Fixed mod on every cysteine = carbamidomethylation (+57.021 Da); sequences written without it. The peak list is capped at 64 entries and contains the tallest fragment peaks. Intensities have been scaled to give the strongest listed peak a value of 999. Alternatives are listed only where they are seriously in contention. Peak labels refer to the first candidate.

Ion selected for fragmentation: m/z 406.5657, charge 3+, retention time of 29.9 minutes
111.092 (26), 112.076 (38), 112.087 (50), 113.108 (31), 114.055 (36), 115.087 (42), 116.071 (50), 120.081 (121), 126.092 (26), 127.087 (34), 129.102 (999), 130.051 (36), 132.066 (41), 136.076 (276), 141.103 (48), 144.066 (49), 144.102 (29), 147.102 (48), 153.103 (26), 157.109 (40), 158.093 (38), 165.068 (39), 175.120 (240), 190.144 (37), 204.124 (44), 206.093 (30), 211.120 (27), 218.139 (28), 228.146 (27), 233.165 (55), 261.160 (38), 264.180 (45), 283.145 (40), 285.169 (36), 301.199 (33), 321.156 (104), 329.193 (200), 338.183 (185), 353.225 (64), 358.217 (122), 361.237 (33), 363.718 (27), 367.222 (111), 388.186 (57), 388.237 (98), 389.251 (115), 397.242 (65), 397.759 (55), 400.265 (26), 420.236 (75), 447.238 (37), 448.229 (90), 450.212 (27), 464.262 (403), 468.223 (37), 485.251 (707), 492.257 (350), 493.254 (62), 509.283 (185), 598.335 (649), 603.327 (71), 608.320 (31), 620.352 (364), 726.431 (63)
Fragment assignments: y1 +R at 175.120 | y2 +Y at 338.183 | y3 +F at 485.251 | y4 +L at 598.335 | y5 +K at 726.431 | y5(2+) at 363.718 | b2 +RA at 228.146 | b3 +T at 329.193 | b4 +Y at 492.257 | b5 +K at 620.352 | b6(2+) +L at 367.222 | y1-H2O at 157.109 | y1-NH3 at 158.093 | y2-NH3 at 321.156 | y3-NH3 at 468.223 | b2-NH3 at 211.120 | b5-NH3 at 603.327 | b6-H2O(2+) at 358.217 | a3 at 301.199 | a4 at 464.262 | LF-CO internal at 233.165 | LF internal at 261.160 | immonium R-NH3 at 112.087 | immonium F at 120.081 | immonium Y at 136.076
Rank 1: RATYKLFYR
Certainty: confident
Close rivals: none found
Modifications: none
Precursor error: +2.9 ppm
Explained intensity: 60%
Protein match: ERI1 exoribonuclease 2 (ERI2, A8K979)
Observed mass: 1216.675 Da
Residues whose order the peaks leave open: R1-A2

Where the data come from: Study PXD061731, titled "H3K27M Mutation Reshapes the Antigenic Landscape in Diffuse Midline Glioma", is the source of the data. The sample under study is from Homo sapiens. The sample: strain: BT245; material: cells; genotype: H3K27M mutant (parental); health: diffuse midline glioma, H3K27-altered; treatment: untreated; medium: tumour stem medium; extract: HLA class I immunoprecipitation (W6/32). No protease step here; the peptides were measured undigested. Instrument = Orbitrap Exploris 480; fragmentation = HCD.